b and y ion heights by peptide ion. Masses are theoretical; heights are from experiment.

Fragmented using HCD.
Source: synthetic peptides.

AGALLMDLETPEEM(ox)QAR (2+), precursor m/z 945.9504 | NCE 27
add_peak(129.066, 1)[b2] add_peak(175.119, 7)[y1] add_peak(200.103, 26)[b3] add_peak(246.156, 2)[y2]
add_peak(313.187, 61)[b4] add_peak(374.215, 5)[y3] add_peak(426.271, 41)[b5] add_peak(521.250, 7)[y4]
add_peak(557.312, 14)[b6] add_peak(650.293, 7)[y5] add_peak(672.339, 20)[b7] add_peak(779.335, 2)[y6]
add_peak(785.423, 14)[b8] add_peak(876.388, 100)[y7] add_peak(914.465, 20)[b9] add_peak(977.436, 71)[y8]
add_peak(1015.513, 8)[b10] add_peak(1106.478, 60)[y9] add_peak(1219.562, 32)[y10] add_peak(1334.589, 55)[y11]
add_peak(1465.630, 52)[y12] add_peak(1578.714, 16)[y13]

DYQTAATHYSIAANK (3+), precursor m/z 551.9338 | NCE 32
add_peak(147.113, 22)[y1] add_peak(202.119, 6)[y4++] add_peak(261.156, 34)[y2] add_peak(279.098, 37)[b2]
add_peak(332.193, 20)[y3] add_peak(403.230, 27)[y4] add_peak(407.156, 11)[b3] add_peak(452.238, 36)[y8++]
add_peak(502.762, 27)[y9++] add_peak(508.204, 3)[b4] add_peak(516.314, 7)[y5] add_peak(538.280, 37)[y10++]
add_peak(573.799, 58)[y11++] add_peak(603.346, 34)[y6] add_peak(624.323, 100)[y12++] add_peak(688.352, 27)[y13++]
add_peak(697.323, 5)[b13++] add_peak(766.409, 47)[y7] add_peak(903.468, 29)[y8] add_peak(1004.516, 15)[y9]
add_peak(1075.553, 13)[y10] add_peak(1146.590, 10)[y11]

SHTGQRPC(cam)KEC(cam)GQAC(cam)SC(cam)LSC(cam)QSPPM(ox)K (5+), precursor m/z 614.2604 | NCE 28
add_peak(147.113, 6)[y1] add_peak(225.098, 34)[b2] add_peak(244.631, 9)[y4++] add_peak(326.146, 9)[b3]
add_peak(391.201, 23)[y3] add_peak(432.191, 21)[y7++] add_peak(488.254, 100)[y4] add_peak(533.237, 10)[b14+++]
add_peak(575.286, 68)[y5] add_peak(586.580, 26)[b15+++] add_peak(615.591, 37)[b16+++] add_peak(668.935, 72)[b17+++]
add_peak(703.344, 31)[y6] add_peak(706.629, 28)[b18+++] add_peak(735.640, 29)[b19+++] add_peak(863.375, 34)[y7]
add_peak(950.407, 31)[y8] add_peak(1002.898, 17)[b17++]

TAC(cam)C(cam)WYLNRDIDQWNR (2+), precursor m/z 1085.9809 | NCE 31
add_peak(173.092, 3)[b2] add_peak(175.119, 21)[y1] add_peak(289.162, 4)[y2] add_peak(333.123, 3)[b3]
add_peak(475.241, 6)[y3] add_peak(493.153, 5)[b4] add_peak(603.300, 100)[y4] add_peak(679.233, 5)[b5]
add_peak(718.327, 4)[y5] add_peak(831.411, 22)[y6] add_peak(839.908, 4)[y12++] add_peak(842.296, 3)[b6]
add_peak(946.438, 10)[y7] add_peak(1035.457, 4)[y15++] add_peak(1225.524, 3)[b9] add_peak(1340.551, 18)[b10]
add_peak(1568.662, 45)[b12] add_peak(1696.721, 4)[b13] add_peak(1996.843, 3)[b15]

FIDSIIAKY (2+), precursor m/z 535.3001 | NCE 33
add_peak(182.081, 9)[y1] add_peak(261.160, 31)[b2] add_peak(310.176, 45)[y2] add_peak(376.187, 12)[b3]
add_peak(381.213, 38)[y3] add_peak(463.219, 9)[b4] add_peak(494.297, 26)[y4] add_peak(576.303, 4)[b5]
add_peak(607.381, 7)[y5] add_peak(689.387, 1)[b6] add_peak(694.413, 17)[y6] add_peak(760.424, 1)[b7]
add_peak(809.440, 100)[y7] add_peak(922.524, 17)[y8]

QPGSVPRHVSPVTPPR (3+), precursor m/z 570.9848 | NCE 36
add_peak(175.119, 14)[y1] add_peak(226.119, 7)[b2] add_peak(272.172, 4)[y2] add_peak(333.700, 11)[y6++]
add_peak(369.224, 26)[y3] add_peak(470.272, 37)[y4] add_peak(495.280, 2)[y9++] add_peak(569.341, 22)[y5]
add_peak(621.857, 67)[y11++] add_peak(666.393, 68)[y6] add_peak(671.391, 13)[y12++] add_peak(714.907, 7)[y13++]
add_peak(743.418, 100)[y14++] add_peak(753.425, 50)[y7] add_peak(791.944, 11)[y15++] add_peak(852.494, 9)[y8]
add_peak(989.553, 13)[y9]

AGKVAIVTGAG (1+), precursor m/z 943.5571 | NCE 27
add_peak(257.161, 8)[b3] add_peak(305.146, 5)[y4] add_peak(356.229, 19)[b4] add_peak(404.214, 3)[y5]
add_peak(427.266, 35)[b5] add_peak(517.298, 6)[y6] add_peak(540.350, 88)[b6] add_peak(588.335, 5)[y7]
add_peak(639.419, 100)[b7] add_peak(740.466, 51)[b8] add_peak(797.488, 27)[b9] add_peak(815.499, 3)[y9]
add_peak(868.525, 64)[b10]

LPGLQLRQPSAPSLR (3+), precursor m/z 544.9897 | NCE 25
add_peak(175.119, 2)[y1] add_peak(211.144, 10)[b2] add_peak(236.648, 2)[y4++] add_peak(268.166, 5)[b3]
add_peak(364.208, 5)[y7++] add_peak(381.250, 4)[b4] add_peak(389.750, 2)[b7++] add_peak(453.780, 7)[b8++]
add_peak(472.288, 8)[y4] add_peak(506.288, 8)[y9++] add_peak(509.308, 4)[b5] add_peak(543.325, 4)[y5]
add_peak(562.830, 16)[y10++] add_peak(581.341, 3)[b11++] add_peak(626.860, 31)[y11++] add_peak(630.357, 2)[y6]
add_peak(673.383, 1)[b13++] add_peak(683.402, 9)[y12++] add_peak(711.912, 100)[y13++] add_peak(727.410, 8)[y7]
add_peak(760.439, 66)[y14++] add_peak(855.468, 2)[y8] add_peak(906.552, 2)[b8]

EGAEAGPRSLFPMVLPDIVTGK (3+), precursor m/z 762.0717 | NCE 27
add_peak(147.113, 3)[y1] add_peak(187.071, 3)[b2] add_peak(204.134, 4)[y2] add_peak(258.108, 4)[b3]
add_peak(305.182, 6)[y3] add_peak(365.211, 17)[y7++] add_peak(387.151, 3)[b4] add_peak(404.250, 3)[y4]
add_peak(421.753, 7)[y8++] add_peak(484.743, 4)[b10++] add_peak(517.334, 5)[y5] add_peak(558.278, 7)[b11++]
add_peak(585.334, 45)[y11++] add_peak(606.804, 17)[b12++] add_peak(632.361, 5)[y6] add_peak(658.868, 10)[y12++]
add_peak(672.324, 16)[b13++] add_peak(721.858, 15)[b14++] add_peak(729.414, 100)[y7] add_peak(778.401, 3)[b15++]
add_peak(842.498, 40)[y8] add_peak(885.503, 6)[y16++] add_peak(914.013, 13)[y17++] add_peak(941.567, 29)[y9]
add_peak(949.532, 11)[y18++] add_peak(968.480, 20)[b10] add_peak(1014.053, 8)[y19++] add_peak(1049.572, 3)[y20++]
add_peak(1072.607, 19)[y10] add_peak(1115.548, 69)[b11] add_peak(1169.660, 32)[y11] add_peak(1343.641, 9)[b13]
add_peak(1442.710, 5)[b14] add_peak(1555.794, 4)[b15]

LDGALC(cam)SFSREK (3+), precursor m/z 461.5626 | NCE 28
add_peak(147.113, 3)[y1] add_peak(229.118, 15)[b2] add_peak(260.148, 1)[y4++] add_peak(276.155, 1)[y2]
add_peak(286.140, 3)[b3] add_peak(333.682, 1)[y5++] add_peak(357.177, 5)[b4] add_peak(377.198, 1)[y6++]
add_peak(432.257, 2)[y3] add_peak(457.213, 15)[y7++] add_peak(470.261, 1)[b5] add_peak(513.755, 24)[y8++]
add_peak(519.289, 7)[y4] add_peak(549.274, 7)[y9++] add_peak(577.785, 89)[y10++] add_peak(618.788, 1)[b11++]
add_peak(635.298, 100)[y11++] add_peak(666.357, 7)[y5] add_peak(717.324, 1)[b7] add_peak(753.389, 17)[y6]
add_peak(913.420, 15)[y7] add_peak(1026.504, 3)[y8] add_peak(1097.541, 1)[y9]

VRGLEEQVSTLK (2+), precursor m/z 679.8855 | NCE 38
add_peak(147.113, 62)[y1] add_peak(256.177, 9)[b2] add_peak(260.197, 33)[y2] add_peak(313.198, 2)[b3]
add_peak(342.687, 13)[b6++] add_peak(361.245, 15)[y3] add_peak(406.717, 23)[b7++] add_peak(426.282, 9)[b4]
add_peak(448.277, 20)[y4] add_peak(456.251, 8)[b8++] add_peak(499.767, 3)[b9++] add_peak(547.345, 4)[y5]
add_peak(555.325, 35)[b5] add_peak(675.404, 2)[y6] add_peak(684.367, 57)[b6] add_peak(804.446, 3)[y7]
add_peak(812.426, 100)[b7] add_peak(911.495, 22)[b8] add_peak(933.489, 2)[y8] add_peak(998.527, 17)[b9]
add_peak(1099.574, 25)[b10] add_peak(1103.594, 4)[y10] add_peak(1212.658, 7)[b11]